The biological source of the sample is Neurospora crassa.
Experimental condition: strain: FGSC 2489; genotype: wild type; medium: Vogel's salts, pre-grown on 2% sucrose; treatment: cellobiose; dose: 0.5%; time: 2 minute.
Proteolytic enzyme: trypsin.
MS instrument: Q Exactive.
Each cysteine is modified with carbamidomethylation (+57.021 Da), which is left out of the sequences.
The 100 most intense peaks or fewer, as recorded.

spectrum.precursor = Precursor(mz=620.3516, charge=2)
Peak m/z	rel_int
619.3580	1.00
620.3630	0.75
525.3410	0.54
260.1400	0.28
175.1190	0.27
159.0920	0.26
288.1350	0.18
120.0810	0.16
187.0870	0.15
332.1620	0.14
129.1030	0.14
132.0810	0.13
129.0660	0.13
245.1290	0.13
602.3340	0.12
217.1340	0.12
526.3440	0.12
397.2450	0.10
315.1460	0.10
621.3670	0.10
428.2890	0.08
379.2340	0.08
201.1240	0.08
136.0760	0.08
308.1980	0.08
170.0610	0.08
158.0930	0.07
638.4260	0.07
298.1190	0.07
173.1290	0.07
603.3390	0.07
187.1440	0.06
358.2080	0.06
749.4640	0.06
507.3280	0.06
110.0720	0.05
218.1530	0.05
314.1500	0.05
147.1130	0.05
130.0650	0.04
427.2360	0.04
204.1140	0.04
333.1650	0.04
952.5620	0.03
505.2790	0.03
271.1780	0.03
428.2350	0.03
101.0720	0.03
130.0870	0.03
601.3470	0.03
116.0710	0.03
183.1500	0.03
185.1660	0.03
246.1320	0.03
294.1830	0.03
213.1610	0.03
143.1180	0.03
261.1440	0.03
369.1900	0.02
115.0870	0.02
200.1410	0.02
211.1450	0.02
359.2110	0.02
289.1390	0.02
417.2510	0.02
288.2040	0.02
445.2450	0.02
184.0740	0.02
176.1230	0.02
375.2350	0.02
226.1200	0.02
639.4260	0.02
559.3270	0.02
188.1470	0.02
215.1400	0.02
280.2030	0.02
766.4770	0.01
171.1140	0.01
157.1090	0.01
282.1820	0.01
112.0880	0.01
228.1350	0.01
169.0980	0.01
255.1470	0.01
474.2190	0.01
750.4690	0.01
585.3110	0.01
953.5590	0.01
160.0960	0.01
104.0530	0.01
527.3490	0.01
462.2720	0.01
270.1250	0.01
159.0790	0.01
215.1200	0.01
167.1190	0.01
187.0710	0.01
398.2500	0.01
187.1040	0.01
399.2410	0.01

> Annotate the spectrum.
mz,ion
147.1130,y1 +K
218.1530,y2 +A
428.2890,y4 +PI
525.3410,y5 +P
638.4260,y6 +I
766.4770,y7 +Q
952.5620,y8 +W
288.1350,b2 +TW
474.2190,b3 +W
129.1030,y1-H2O
130.0870,y1-NH3
200.1410,y2-H2O
201.1240,y2-NH3
749.4640,y7-NH3
375.2350,y7-NH3++
270.1250,b2-H2O
260.1400,a2
282.1820,internal PIA
308.1980,internal IPP
379.2340,internal PPIA
101.0720,imm(Q)
159.0920,imm(W)
160.0960,imm(W) isotope
261.1440,a2 isotope
289.1390,b2 isotope
526.3440,y5 isotope
527.3490,y5 2nd isotope
639.4260,y6 isotope
750.4690,y7-NH3 isotope
953.5590,y8 isotope

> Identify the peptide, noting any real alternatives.
TWWQIPPIAK
Match confidence: 0.99

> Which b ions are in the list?
b2 and b3.

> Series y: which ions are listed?
y1, y2, y4, y5, y6, y7 and y8.

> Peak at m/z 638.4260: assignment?
At m/z 638.4260: y6, corresponding to the last 6 residues (IPPIAK), charge 1+.

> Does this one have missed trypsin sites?
No.